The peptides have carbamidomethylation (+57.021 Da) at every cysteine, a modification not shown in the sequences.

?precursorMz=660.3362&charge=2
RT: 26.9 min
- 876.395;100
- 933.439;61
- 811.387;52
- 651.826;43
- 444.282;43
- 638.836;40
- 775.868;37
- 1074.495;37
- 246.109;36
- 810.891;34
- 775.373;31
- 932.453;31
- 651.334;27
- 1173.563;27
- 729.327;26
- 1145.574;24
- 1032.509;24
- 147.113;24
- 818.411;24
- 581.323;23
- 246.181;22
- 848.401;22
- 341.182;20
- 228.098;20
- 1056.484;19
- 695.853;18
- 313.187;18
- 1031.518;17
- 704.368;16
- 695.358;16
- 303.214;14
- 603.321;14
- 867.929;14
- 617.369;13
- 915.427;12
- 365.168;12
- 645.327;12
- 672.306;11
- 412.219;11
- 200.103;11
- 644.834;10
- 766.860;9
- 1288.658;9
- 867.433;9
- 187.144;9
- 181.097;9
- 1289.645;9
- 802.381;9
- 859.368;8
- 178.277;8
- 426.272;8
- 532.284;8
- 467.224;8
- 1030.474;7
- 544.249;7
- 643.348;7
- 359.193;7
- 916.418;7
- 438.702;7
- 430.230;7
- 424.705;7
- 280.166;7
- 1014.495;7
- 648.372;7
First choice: [+43.0058]-DRTQQGFPTVK (25%); or something else (75%)
Fragment matches: y1 at 147.11, y2 at 246.18, y4 at 444.28, y6 at 648.37, y10^2+ at 581.32, b4 at 544.25, b5 at 672.31, b6 at 729.33, b6^2+ at 365.17, b7 at 876.40, b7^2+ at 438.70, b9 at 1074.50, b10 at 1173.56, y4-H2O at 426.27, b7-NH3 at 859.37, b9-H2O at 1056.48, a7 at 848.40, a10 at 1145.57, parent-H2O^2+ at 651.33, parent-NH3^2+ at 651.83

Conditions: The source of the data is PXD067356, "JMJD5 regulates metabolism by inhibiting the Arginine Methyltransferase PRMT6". Species listed for the study: Homo sapiens and Mus musculus. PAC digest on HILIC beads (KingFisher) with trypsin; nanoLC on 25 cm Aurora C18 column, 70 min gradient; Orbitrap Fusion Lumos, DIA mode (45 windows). Experimental condition: genotype: JMJD5 wild type. Proteolysis: trypsin. Precursors were fragmented using HCD; instrument: Orbitrap Fusion Lumos.